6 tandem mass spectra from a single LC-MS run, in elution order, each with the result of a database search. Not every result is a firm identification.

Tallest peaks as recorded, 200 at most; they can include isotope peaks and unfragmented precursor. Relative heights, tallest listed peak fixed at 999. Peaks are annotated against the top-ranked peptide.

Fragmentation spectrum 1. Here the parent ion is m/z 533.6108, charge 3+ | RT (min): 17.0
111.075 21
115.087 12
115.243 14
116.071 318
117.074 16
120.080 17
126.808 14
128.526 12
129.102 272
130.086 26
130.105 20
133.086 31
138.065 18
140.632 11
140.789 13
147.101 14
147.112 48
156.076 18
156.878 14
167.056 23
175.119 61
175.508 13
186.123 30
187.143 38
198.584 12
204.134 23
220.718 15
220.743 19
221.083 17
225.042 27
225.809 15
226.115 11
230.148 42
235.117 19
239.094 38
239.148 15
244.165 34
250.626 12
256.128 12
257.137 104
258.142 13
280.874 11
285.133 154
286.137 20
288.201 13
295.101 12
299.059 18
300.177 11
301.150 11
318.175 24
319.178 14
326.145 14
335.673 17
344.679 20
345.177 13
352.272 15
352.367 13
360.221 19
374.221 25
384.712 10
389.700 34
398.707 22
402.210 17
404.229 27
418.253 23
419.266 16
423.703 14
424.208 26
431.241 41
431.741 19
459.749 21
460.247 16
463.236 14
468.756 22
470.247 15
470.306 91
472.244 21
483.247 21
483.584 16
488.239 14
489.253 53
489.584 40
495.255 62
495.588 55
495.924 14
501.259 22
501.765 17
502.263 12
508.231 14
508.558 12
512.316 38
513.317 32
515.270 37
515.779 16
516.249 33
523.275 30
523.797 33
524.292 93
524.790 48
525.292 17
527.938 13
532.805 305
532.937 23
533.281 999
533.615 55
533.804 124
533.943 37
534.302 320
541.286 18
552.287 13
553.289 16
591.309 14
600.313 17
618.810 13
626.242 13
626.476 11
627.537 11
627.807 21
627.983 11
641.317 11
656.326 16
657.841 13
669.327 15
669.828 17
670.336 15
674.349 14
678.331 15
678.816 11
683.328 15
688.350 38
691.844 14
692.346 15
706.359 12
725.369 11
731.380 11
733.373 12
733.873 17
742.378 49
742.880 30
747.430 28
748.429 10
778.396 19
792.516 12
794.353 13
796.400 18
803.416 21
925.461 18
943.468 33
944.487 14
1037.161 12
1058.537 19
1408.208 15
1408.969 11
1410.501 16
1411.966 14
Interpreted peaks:
* 116.071 = y1
* 244.165 = y2
* 706.359 = y6
* 803.416 = y7
* 402.210 = y7^2
* 1058.537 = y10
* 657.841 = y13^2
* 731.380 = y14^2
* 285.133 = b2
* 470.247 = b4
* 541.286 = b5
* 796.400 = b8
* 398.707 = b8^2
* 627.807 = b12^2
* 678.331 = b13^2
* 742.378 = b14^2
* 688.350 = y6-18
* 344.679 = y6-18^2
* 943.468 = y9-18
* 472.244 = y9-18^2
* 523.275 = b5-18
* 778.396 = b8-18
* 389.700 = b8-18^2
* 618.810 = b12-18^2
* 669.327 = b13-18^2
* 669.828 = b13-17^2
* 733.373 = b14-18^2
* 733.873 = b14-17^2
* 257.137 = a2
* 527.938 = precursor-17^3
* 256.128 = internal-PGT
* 326.145 = internal-SHT
* 404.229 = internal-FGKA
* 120.080 = imm F
* 117.074 = y1 iso1
* 258.142 = a2 iso1
* 286.137 = b2 iso1
* 742.880 = b14^2 iso1
Peptide call: HFGKAPGTPHSHTKP
Probability: 99%
Lower-ranked matches: -
Modifications: none | Cleavage: one end was not made by the enzyme | Order taken from the database: G3-K4, P6-T8, H10-H12

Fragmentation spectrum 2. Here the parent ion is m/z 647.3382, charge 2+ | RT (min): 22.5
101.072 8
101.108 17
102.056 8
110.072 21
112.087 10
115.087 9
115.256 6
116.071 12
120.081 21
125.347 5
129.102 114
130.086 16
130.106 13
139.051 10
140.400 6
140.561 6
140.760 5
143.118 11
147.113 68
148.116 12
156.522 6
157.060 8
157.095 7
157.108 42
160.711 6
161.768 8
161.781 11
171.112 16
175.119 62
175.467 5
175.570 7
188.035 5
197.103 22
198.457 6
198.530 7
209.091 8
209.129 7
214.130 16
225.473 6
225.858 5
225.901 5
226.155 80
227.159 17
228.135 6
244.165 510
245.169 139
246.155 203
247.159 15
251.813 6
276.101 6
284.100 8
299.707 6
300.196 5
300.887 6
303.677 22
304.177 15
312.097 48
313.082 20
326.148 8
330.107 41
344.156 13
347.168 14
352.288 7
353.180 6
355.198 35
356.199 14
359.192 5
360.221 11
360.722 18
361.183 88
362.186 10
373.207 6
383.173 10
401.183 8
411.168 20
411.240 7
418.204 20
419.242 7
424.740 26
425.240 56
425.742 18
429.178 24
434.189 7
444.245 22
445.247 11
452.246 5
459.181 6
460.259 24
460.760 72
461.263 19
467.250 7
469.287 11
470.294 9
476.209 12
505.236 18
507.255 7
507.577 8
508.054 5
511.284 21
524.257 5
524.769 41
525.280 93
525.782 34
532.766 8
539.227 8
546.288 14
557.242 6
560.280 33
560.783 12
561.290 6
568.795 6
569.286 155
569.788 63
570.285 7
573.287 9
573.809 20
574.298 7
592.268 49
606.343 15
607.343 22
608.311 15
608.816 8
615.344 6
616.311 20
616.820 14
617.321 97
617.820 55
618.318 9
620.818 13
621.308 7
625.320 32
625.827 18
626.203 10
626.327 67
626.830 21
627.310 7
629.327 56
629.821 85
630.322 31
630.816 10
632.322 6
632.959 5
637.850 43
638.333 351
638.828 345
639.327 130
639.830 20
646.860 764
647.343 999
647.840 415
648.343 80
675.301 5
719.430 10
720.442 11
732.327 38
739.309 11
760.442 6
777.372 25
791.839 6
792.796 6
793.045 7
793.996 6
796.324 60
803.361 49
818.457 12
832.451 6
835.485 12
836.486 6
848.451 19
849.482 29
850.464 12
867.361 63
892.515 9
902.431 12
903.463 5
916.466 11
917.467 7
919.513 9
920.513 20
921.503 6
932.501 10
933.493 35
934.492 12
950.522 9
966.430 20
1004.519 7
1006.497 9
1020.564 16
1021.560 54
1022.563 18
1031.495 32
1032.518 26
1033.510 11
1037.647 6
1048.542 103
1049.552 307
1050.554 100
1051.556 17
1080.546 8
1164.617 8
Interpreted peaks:
* 175.119 = y1
* 246.155 = y2
* 361.183 = y3
* 476.209 = y4
* 1080.546 = y9
* 214.130 = b2
* 818.457 = b7
* 933.493 = b8
* 467.250 = b8^2
* 560.280 = b10^2
* 157.108 = y1-18
* 344.156 = y3-17
* 459.181 = y4-17
* 197.103 = b2-17
* 916.466 = b8-17
* 1031.495 = b9-17
* 638.333 = precursor-18^2
* 112.087 = imm R-17
* 120.081 = imm F
* 247.159 = y2 iso1
* 362.186 = y3 iso1
* 560.783 = b10^2 iso1
* 561.290 = b10^2 iso2
* 917.467 = b8-17 iso1
* 934.492 = b8 iso1
Peptide call: GRFTISRDN[+0.9840]AR
Probability: 98%
Lower-ranked matches: -
Modifications: deamidation on N9 | Order taken from the database: G1-R2, F3-R7

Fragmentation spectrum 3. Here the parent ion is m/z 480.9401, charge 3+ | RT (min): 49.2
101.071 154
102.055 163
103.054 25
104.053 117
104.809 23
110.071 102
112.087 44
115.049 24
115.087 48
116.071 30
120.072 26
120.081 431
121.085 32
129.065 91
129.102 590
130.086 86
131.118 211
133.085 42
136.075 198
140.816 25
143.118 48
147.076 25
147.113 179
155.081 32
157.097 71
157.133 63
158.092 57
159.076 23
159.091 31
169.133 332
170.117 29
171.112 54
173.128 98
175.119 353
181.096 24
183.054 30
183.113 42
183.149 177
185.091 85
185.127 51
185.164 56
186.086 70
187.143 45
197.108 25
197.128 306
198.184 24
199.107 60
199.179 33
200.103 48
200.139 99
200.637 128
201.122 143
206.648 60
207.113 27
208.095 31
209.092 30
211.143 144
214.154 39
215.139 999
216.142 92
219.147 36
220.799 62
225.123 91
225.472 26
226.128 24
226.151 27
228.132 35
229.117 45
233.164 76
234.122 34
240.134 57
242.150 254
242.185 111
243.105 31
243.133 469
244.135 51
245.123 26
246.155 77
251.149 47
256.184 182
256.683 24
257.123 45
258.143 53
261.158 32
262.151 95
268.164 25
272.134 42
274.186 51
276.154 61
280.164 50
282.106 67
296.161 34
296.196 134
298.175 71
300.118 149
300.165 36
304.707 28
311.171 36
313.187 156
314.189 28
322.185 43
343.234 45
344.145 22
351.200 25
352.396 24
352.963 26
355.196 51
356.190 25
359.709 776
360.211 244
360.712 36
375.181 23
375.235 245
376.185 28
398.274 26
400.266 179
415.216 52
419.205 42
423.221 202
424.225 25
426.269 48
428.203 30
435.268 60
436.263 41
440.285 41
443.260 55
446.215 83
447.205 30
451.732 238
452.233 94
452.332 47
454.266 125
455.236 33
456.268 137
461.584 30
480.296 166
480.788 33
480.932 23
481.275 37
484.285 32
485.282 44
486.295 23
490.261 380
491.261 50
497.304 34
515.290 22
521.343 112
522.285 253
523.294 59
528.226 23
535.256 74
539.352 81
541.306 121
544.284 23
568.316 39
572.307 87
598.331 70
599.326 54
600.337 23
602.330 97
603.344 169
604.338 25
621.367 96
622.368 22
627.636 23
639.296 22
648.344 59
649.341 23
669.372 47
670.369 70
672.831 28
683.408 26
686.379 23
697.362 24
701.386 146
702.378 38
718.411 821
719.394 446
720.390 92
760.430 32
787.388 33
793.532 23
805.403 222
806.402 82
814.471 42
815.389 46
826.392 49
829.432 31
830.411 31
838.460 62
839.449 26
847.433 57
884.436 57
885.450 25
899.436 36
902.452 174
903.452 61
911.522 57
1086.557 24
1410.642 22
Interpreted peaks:
* 175.119 = y1
* 262.151 = y2
* 375.235 = y3
* 490.261 = y4
* 603.344 = y5
* 805.403 = y7
* 902.452 = y8
* 451.732 = y8^2
* 242.185 = b2
* 343.234 = b3
* 440.285 = b4
* 539.352 = b5
* 838.460 = b8
* 158.092 = y1-17
* 245.123 = y2-17
* 787.388 = y7-18
* 884.436 = y8-18
* 521.343 = b5-18
* 112.087 = imm R-17
* 452.233 = y8^2 iso1
* 491.261 = y4 iso1
* 806.402 = y7 iso1
* 903.452 = y8 iso1
Peptide call: LKTPVPSDIDISR
Probability: 99%
Lower-ranked matches: -
Modifications: none | Cleavage: one end was not made by the enzyme | Order taken from the database: L1-K2, S7-D8

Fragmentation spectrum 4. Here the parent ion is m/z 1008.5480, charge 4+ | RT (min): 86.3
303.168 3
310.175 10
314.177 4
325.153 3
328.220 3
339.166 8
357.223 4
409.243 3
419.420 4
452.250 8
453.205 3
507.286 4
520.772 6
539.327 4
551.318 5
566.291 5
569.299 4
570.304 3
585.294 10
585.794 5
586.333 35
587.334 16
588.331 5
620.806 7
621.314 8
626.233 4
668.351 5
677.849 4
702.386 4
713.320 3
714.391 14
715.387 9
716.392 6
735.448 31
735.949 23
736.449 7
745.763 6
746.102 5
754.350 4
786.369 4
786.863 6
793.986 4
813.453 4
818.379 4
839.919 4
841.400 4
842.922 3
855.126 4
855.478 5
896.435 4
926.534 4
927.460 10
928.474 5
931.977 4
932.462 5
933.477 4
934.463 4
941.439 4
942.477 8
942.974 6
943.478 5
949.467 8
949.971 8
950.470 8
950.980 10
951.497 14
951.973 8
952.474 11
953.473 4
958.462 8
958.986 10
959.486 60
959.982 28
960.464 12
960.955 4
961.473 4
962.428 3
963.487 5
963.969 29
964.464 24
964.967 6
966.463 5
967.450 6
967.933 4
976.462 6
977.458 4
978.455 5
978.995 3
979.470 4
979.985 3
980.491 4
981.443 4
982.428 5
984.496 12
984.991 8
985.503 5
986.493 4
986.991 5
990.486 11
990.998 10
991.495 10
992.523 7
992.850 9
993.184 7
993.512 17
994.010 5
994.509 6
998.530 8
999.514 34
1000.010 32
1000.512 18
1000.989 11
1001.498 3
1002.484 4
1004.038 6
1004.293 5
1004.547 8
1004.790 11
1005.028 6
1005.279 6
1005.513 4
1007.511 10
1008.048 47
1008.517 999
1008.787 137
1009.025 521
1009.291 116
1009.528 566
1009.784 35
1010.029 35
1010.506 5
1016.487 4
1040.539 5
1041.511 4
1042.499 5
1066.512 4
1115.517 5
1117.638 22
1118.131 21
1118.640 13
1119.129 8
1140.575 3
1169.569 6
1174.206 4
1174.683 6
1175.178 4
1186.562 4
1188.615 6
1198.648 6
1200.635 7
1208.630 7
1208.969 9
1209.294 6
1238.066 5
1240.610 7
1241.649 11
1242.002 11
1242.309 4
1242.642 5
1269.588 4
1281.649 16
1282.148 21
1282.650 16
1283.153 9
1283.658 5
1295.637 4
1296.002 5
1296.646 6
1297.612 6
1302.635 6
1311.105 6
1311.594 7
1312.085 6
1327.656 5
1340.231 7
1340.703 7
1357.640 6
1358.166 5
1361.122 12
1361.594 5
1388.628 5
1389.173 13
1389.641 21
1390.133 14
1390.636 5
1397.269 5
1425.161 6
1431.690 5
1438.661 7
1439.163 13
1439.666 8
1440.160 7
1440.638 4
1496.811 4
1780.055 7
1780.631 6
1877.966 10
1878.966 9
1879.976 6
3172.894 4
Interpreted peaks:
* 310.175 = y2
* 409.243 = y3
* 735.448 = y12^2
* 1117.638 = y19^2
* 713.320 = b8
* 927.460 = b10
* 1040.539 = b11
* 520.772 = b11^2
* 1169.569 = b12
* 585.294 = b12^2
* 1240.610 = b13
* 620.806 = b13^2
* 786.369 = b16^2
* 842.922 = b17^2
* 1281.649 = b25^2
* 668.351 = b14-18^2
* 1004.038 = precursor-18^4
* 1004.293 = precursor-17^4
* 585.794 = b12^2 iso1
* 621.314 = b13^2 iso1
* 735.949 = y12^2 iso1
* 736.449 = y12^2 iso2
* 1004.547 = precursor-17^4 iso1
* 1004.790 = precursor-17^4 iso2
* 1118.131 = y19^2 iso1
* 1118.640 = y19^2 iso2
* 1282.148 = b25^2 iso1
* 1282.650 = b25^2 iso2
* 1283.153 = b25^2 iso3
Peptide call: KDGNAS[-18.0106]GTTLLEALDCILPPTRPTDKPLRLPLQDVYK
Probability: 10%
Lower-ranked matches: KD[-18.0106]GNASGTTLLEALDCILPPTRPTDKPLRLPLQDVYK (10%); KDGNASGTT[-18.0106]LLEALDCILPPTRPTDKPLRLPLQDVYK (10%); KDGNASGT[-18.0106]TLLEALDCILPPTRPTDKPLRLPLQDVYK (10%)

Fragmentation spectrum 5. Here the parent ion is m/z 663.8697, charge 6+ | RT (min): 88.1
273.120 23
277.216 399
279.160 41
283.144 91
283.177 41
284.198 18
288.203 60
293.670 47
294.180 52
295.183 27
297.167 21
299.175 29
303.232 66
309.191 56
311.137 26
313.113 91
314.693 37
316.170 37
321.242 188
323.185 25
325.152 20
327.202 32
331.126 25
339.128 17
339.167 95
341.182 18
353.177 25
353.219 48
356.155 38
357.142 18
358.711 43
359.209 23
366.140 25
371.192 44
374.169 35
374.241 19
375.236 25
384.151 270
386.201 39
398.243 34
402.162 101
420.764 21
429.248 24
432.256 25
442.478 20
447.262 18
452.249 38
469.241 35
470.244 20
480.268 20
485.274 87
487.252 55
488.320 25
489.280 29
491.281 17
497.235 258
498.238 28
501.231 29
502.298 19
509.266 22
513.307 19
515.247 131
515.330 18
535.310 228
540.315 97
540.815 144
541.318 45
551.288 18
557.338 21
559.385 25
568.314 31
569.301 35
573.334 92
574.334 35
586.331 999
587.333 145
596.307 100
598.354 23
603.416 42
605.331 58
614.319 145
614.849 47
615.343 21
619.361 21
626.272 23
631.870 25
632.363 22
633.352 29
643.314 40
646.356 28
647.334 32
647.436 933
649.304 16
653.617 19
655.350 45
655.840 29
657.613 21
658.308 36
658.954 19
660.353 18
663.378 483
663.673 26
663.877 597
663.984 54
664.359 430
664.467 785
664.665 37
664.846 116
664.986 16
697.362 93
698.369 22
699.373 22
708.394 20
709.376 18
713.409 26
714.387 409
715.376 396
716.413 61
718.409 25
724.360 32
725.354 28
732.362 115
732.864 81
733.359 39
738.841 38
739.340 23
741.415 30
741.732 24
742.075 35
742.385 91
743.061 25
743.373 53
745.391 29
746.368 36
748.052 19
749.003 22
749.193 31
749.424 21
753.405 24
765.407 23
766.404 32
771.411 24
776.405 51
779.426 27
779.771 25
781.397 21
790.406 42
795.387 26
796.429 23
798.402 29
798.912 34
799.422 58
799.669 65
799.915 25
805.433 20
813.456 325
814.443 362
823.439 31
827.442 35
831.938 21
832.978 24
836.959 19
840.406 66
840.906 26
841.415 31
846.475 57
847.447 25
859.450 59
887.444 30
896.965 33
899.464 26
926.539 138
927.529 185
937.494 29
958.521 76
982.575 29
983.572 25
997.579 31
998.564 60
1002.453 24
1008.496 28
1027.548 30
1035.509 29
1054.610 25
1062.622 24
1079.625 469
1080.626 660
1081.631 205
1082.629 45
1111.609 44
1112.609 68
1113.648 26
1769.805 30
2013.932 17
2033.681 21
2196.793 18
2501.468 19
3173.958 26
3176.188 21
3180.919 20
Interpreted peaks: -
Peptide call: unassigned

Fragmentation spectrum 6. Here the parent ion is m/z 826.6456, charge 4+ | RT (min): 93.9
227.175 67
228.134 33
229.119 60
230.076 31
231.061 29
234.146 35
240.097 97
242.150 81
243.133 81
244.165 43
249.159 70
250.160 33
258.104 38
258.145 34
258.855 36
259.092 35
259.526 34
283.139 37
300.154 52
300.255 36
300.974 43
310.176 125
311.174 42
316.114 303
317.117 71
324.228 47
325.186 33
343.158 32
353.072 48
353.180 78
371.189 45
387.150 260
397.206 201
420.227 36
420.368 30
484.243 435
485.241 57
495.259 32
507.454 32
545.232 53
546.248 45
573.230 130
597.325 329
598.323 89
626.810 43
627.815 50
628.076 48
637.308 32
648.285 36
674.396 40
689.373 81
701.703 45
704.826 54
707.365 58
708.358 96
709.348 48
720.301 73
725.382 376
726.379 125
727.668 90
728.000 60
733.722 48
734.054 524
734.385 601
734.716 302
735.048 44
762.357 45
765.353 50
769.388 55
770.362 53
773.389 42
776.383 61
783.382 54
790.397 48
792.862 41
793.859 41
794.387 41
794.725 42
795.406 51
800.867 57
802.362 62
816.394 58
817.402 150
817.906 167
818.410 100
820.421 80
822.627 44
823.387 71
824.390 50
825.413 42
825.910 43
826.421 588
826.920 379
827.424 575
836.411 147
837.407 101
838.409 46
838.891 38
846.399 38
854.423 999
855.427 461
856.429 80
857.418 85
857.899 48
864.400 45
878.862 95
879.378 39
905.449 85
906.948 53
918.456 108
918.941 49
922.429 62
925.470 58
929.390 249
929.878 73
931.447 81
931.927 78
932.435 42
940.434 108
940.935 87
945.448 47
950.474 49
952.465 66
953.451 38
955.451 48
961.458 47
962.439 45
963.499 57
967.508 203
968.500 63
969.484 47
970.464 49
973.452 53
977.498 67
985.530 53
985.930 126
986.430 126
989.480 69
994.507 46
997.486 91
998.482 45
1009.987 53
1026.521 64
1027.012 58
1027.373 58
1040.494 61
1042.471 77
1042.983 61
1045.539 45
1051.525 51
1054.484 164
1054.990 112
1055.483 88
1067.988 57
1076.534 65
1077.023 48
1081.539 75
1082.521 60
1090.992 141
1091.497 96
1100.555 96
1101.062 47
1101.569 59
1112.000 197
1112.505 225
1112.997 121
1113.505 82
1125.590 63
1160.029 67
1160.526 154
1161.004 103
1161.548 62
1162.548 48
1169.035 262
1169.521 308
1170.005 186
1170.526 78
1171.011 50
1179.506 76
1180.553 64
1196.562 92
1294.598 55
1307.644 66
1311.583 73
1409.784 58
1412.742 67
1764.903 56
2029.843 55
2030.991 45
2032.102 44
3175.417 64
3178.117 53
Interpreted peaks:
* 310.176 = y2
* 397.206 = y3
* 484.243 = y4
* 597.325 = y5
* 725.382 = y6
* 854.423 = y7
* 967.508 = y8
* 1081.539 = y9
* 1196.562 = y10
* 1311.583 = y11
* 709.348 = y18^3
* 316.114 = b3
* 387.150 = b4
* 573.230 = b5
* 720.301 = b6
* 546.248 = b9^2
* 940.434 = b16^2
* 1054.484 = b18^2
* 1112.000 = b19^2
* 1169.035 = b20^2
* 707.365 = y6-18
* 708.358 = y6-17
* 836.411 = y7-18
* 950.474 = y8-17
* 1294.598 = y11-17
* 816.394 = b14-18^2
* 931.447 = b16-18^2
* 931.927 = b16-17^2
* 1160.029 = b20-18^2
* 1160.526 = b20-17^2
* 545.232 = a5
* 228.134 = internal-NI
* 229.119 = internal-ID
* 230.076 = internal-N[+0.9840]N
* 231.061 = internal-DN[+0.9840]
* 242.150 = internal-QI
* 243.133 = internal-EL
* 258.145 = internal-EK
* 343.158 = internal-N[+0.9840]NI
* 353.180 = internal-IEQ-18
* 371.189 = internal-IEQ
* 317.117 = b3 iso1
* 598.323 = y5 iso1
* 726.379 = y6 iso1
* 837.407 = y7-18 iso1
* 838.409 = y7-18 iso2
* 855.427 = y7 iso1
* 856.429 = y7 iso2
* 932.435 = b16-17^2 iso1
* 940.935 = b16^2 iso1
* 1054.990 = b18^2 iso1
* 1055.483 = b18^2 iso2
* 1112.505 = b19^2 iso1
Peptide call: DAEAWFNEKSKELTTEIDN[+0.9840]NIEQISSYK
Probability: 85%
Lower-ranked matches: DAEAWFNEKSKELTTEIDNN[+0.9840]IEQISSYK (15%)
Modifications: deamidation on N19 | Order taken from the database: D1-E3, N7-K9, K11-E16, Y27-K28

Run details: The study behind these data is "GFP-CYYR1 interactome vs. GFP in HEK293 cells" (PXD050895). The biological source of the sample is Homo sapiens. Recorded for this sample: strain: HEK293; material: cell lysate; extract: GFP-Trap affinity pull-down. Protease: trypsin. Instrument = Q Exactive HF-X; fragmentation = HCD.